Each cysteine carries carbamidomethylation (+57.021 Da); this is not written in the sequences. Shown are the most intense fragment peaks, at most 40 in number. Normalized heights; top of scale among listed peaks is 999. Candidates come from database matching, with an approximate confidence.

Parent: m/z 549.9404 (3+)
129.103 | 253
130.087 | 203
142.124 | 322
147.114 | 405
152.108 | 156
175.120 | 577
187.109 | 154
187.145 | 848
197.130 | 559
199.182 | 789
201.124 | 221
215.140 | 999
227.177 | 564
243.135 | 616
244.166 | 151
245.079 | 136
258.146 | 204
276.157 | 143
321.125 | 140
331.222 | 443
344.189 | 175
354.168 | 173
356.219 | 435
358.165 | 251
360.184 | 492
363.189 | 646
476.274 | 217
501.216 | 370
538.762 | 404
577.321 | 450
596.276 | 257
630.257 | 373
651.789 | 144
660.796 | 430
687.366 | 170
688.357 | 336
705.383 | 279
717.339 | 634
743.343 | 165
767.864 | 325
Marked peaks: 175.120 [y1 +R], 331.222 [y2 +R], 538.762 [y8++], 767.864 [y12++], 227.177 [b2 +LL], 356.219 [b3 +E], 199.182 [a2]
Sequences that fit: {"LLEESNMELEERR": "firm, 99%"}
Modified residues: none
Molecular formula: C67H114N20O26S
Calculated monoisotopic mass: 1646.7934 Da

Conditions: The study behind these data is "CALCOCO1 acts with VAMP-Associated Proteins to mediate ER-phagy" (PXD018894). This sample is of Homo sapiens origin. The sample: strain: Flp-In T-REx HEK293; material: cell lysate; genotype: stable expression of EGFP-CALCOCO1; treatment: bait: EGFP-CALCOCO1; extract: GFP immunoprecipitate. The sample was digested using trypsin. The peptide ions were fragmented by HCD; the mass spectrometer was Q Exactive.